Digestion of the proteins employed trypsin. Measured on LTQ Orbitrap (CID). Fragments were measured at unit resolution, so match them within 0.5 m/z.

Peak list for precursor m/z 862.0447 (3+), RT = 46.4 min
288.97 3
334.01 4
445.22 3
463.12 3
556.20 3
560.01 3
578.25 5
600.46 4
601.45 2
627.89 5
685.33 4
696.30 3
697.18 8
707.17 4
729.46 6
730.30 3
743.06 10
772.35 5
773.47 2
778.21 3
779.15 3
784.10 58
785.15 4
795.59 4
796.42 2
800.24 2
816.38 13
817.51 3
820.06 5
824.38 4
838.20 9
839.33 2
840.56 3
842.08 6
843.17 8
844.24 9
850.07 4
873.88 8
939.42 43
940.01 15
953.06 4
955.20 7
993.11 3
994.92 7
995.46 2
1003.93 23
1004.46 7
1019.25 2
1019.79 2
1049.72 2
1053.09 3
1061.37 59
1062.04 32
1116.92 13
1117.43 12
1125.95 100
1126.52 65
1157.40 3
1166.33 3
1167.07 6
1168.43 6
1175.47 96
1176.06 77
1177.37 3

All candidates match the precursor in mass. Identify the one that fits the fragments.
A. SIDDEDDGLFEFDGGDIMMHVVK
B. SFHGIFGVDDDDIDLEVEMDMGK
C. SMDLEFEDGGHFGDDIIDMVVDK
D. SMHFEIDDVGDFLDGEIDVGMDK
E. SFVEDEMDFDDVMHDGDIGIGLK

Choice E, SFVEDEMDFDDVMHDGDIGIGLK. Matching b and y ions: 3 for A, 3 for B, 4 for C, 1 for D and 20 for E.

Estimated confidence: confident
Identified fragments: 445.22 b4-H2O, 463.12 b4, 600.46 y6, 627.89 y12 2+, 685.33 y13 2+, 707.17 b6, 743.06 y14 2+, 784.10 y21 3+, 816.38 y15 2+, 838.20 b7, 839.33 b7 13C, 873.88 y16 2+, 939.42 y17 2+, 993.11 b17 2+, 1003.93 y18 2+, 1061.37 y19 2+, 1116.92 y20-H2O 2+, 1125.95 y20 2+, 1175.47 y21 2+